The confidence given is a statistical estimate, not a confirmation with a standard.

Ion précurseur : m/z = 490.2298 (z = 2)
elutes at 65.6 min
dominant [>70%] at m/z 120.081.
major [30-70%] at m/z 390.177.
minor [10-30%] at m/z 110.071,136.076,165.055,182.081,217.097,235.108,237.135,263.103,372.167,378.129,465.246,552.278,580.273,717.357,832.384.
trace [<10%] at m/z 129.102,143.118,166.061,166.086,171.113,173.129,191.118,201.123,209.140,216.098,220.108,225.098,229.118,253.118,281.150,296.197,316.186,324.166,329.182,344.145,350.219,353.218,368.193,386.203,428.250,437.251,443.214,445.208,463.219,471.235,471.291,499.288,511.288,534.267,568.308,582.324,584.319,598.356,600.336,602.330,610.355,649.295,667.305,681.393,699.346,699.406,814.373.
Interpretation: FDDIVHSF
Estimated probability: 99%
Mods: none
Precursor error: +0.4 ppm
Share of listed intensity explained: 65%
Backbone bonds with an ion: 6 of 7
Matched peaks:
mz,ion
166.086,y1
253.118,y2
390.177,y3
602.330,y5
717.357,y6
832.384,y7
263.103,b2
378.129,b3
814.373,b7
372.167,y3-H2O
471.235,y4-H2O
584.319,y5-H2O
699.346,y6-H2O
235.108,a2
201.123,internal DI-CO
209.140,internal VH-CO
225.098,internal HS
229.118,internal DI
237.135,internal VH
324.166,internal VHS
344.145,internal DDI
350.219,internal IVH
437.251,internal IVHS
443.214,internal DDIV
465.246,internal DIVH
110.071,immonium H
120.081,immonium F

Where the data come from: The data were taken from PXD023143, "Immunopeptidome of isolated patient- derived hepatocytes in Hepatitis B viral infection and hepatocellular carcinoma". The biological material was derived from Homo sapiens. Conditions of this sample: extract: HLA-I bound peptides (immunoprecipitation). Undigested sample; no protease applied. Instrument: Orbitrap Fusion Lumos, HCD.